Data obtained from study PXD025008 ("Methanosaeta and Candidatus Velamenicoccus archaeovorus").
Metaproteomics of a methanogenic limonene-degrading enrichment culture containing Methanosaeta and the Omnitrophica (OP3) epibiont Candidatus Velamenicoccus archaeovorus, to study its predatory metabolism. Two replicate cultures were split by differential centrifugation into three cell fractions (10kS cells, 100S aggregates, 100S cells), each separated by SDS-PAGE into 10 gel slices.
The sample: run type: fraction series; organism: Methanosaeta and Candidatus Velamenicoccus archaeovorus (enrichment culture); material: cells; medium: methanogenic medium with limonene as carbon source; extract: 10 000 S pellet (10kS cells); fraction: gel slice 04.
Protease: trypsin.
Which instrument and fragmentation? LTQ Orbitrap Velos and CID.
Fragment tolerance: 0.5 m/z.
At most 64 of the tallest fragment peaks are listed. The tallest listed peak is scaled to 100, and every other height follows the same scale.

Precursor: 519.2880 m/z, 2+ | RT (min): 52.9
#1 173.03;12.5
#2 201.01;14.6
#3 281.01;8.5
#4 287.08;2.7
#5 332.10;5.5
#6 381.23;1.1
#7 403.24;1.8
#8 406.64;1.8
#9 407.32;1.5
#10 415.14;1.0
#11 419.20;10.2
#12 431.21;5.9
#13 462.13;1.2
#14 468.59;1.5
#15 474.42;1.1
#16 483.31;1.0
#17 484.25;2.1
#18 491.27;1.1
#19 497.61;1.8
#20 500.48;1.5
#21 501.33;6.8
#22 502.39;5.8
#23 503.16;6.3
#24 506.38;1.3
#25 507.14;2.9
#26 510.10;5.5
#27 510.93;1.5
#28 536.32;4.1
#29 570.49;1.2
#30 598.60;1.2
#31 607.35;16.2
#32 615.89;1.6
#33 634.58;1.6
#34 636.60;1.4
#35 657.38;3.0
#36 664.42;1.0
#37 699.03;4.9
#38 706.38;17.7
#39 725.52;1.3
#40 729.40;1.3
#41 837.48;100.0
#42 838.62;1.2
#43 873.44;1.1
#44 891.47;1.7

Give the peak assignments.
837.48 [y(7)], 706.38 [y(6)], 607.35 [y(5)], 201.01 [b(2)], 173.03 [a(2)], 419.20 [y(7) 2+], 431.21 [b(4)], 332.10 [b(3)], 536.32 [y(4)], 484.25 [b(5)-H2O], 838.62 [y(7) isotope]

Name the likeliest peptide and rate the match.
TVMVAEFLK
Assignment confidence: 99%
Other possibilities: nothing close

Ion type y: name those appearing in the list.
y4, y5, y6 and y7.

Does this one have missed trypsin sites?
None present.

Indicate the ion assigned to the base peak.
The ion at m/z 837.48 is y(7), corresponding to the last 7 residues (MVAEFLK), charge 1+.